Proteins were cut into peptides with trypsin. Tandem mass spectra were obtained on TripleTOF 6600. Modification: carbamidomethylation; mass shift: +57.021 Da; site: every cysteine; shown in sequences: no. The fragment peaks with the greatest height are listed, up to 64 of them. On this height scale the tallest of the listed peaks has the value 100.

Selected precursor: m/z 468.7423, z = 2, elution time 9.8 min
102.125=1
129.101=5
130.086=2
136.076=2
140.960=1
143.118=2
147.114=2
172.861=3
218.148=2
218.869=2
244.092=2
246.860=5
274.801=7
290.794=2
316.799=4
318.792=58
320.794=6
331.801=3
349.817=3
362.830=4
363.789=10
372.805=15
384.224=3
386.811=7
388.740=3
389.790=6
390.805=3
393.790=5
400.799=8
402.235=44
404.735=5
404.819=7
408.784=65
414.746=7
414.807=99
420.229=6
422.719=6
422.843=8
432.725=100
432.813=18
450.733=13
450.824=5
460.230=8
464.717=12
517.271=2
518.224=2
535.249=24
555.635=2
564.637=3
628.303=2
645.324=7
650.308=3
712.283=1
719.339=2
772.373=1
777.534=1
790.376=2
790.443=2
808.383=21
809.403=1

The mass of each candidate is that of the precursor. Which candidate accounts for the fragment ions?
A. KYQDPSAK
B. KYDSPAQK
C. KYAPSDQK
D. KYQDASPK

A, i.e. KYQDPSAK.

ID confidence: near certain, 99%
What each peak is:
402.24 y4
535.25 b4
808.38 y7
460.23 precursor-NH3++
645.32 y6
420.23 b3
129.10 y1-H2O
384.22 y4-H2O
518.22 b4-NH3
218.15 y2
628.30 y6-NH3
790.38 b7
517.27 y5
130.09 y1-NH3
136.08 immonium Y
147.11 y1
719.34 b6
772.37 b7-H2O